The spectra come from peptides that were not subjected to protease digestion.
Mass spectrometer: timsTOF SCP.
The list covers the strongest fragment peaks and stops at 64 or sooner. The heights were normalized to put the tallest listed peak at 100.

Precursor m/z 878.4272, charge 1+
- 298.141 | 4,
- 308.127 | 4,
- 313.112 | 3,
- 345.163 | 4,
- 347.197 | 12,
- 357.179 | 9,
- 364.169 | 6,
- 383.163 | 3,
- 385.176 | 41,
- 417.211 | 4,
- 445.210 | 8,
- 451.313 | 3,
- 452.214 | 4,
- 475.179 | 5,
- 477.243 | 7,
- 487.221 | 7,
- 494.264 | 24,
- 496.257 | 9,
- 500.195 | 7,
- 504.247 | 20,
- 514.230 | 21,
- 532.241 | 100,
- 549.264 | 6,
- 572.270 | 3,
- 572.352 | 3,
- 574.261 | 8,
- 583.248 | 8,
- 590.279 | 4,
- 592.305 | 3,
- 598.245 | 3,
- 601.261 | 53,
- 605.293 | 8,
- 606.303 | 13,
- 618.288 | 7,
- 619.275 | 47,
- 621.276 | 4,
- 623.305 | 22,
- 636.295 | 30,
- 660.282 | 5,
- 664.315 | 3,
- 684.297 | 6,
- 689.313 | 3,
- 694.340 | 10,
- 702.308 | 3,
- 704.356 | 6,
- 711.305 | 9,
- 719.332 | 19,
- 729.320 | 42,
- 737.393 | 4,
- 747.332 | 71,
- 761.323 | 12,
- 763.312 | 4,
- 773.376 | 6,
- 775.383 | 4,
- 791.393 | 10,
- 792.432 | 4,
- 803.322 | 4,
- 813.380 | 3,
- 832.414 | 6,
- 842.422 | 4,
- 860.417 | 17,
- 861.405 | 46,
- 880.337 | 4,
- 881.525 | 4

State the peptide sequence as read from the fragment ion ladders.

Taking the precursor at m/z 878.4272 with its charge of 1+, we get a neutral mass of 877.420 Da.

y series (read from the C-terminus; start 19.018, water plus a proton):
y? 347.197: +328.179 = a gap, left open
y? 494.264: +147.067 = F
y? 623.305: +129.041 = E
y? 694.340: +71.035 = A
y? 791.393: +97.053 = P
Beyond the last y ion, up to the whole peptide (MH+): 87.03 = S

Series: b; read from: N-terminus; start: a proton (1.007):
b? 385.176: +384.169 = a gap, left open
b? 532.241: +147.065 = F
b? 619.275: +87.034 = S
b? 747.332: +128.057 = Q
End of the b ladder to MH+ - H2O: 113.08 = L/I

The matching peptide is SPAEFSQL; 877.418 Da is its calculated mass. The mass differences alone cannot distinguish L from I.

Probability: 99%
Fragment matches:
347.197  y3
494.264  y4
623.305  y5
694.340  y6
791.393  y7
385.176  b4
532.241  b5
619.275  b6
747.332  b7
477.243  y4-NH3
605.293  y5-H2O
773.376  y7-H2O
514.230  b5-H2O
601.261  b6-H2O
729.320  b7-H2O
357.179  a4
504.247  a5
719.332  a7
860.417  parent-H2O
861.405  parent-NH3
298.141  int. PAE
445.210  int. PAEF